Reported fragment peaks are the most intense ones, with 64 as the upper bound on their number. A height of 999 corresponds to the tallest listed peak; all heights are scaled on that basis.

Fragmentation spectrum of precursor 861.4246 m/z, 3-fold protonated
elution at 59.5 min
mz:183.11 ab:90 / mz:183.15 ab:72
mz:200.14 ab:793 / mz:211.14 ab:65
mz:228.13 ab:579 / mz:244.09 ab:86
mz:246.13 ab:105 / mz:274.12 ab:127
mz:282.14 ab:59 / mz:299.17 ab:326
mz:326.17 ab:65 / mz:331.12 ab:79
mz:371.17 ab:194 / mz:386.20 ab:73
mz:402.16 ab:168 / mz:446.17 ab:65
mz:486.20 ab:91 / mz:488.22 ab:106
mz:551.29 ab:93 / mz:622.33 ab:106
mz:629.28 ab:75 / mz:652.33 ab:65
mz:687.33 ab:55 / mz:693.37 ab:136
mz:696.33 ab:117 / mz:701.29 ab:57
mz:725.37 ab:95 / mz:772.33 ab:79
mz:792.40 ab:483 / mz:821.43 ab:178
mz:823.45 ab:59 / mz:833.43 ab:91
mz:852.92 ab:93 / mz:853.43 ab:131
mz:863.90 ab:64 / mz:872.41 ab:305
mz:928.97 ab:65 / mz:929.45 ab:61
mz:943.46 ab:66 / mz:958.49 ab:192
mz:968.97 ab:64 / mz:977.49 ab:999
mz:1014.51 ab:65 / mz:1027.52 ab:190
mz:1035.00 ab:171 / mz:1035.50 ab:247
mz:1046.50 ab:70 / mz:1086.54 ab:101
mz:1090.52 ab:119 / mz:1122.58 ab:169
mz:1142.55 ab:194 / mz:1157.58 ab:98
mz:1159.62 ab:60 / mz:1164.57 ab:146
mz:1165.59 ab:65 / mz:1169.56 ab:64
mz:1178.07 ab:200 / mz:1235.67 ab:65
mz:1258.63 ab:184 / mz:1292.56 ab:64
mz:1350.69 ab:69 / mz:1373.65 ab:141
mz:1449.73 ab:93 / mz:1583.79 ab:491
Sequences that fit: {"NIASQDPLC[+57.0215]PIDTAQHQAAFQTR": 0.90}
Error: +6.8 ppm
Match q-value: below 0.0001
Precursor neutral mass: 2581.252 Da
Fragment annotation:
y4+: 551.29
y5+: 622.33
y6+: 693.37
y7+: 821.43
y8+: 958.49
y9+: 1086.54
y10+: 1157.58
y11+: 1258.63
y12+: 1373.65
y12++: 687.33
y14+: 1583.79
y14++: 792.40
y15++: 872.41
y17++: 977.49
y18++: 1035.00
y20++: 1142.55
y21++: 1178.07
b2+: 228.13
b3+: 299.17
b4+: 386.20
b6+: 629.28
y15-NH3++: 863.90
y17-NH3++: 968.97
y19-NH3++: 1090.52
b3-NH3+: 282.14
a2+: 200.14
internal PL-CO: 183.15
internal PL: 211.14
internal QD: 244.09
internal LC[+57.0215]-CO: 246.13
internal LC[+57.0215]: 274.12
internal DPL: 326.17
internal SQD: 331.12
internal PLC[+57.0215]: 371.17
internal ASQD: 402.16
internal DPLC[+57.0215]: 486.20
y18++ iso1: 1035.50

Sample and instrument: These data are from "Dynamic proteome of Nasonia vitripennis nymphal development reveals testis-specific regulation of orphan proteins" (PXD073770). Sample from Nasonia vitripennis. Peptides were generated by digestion with trypsin. Data were collected on Q Exactive HF.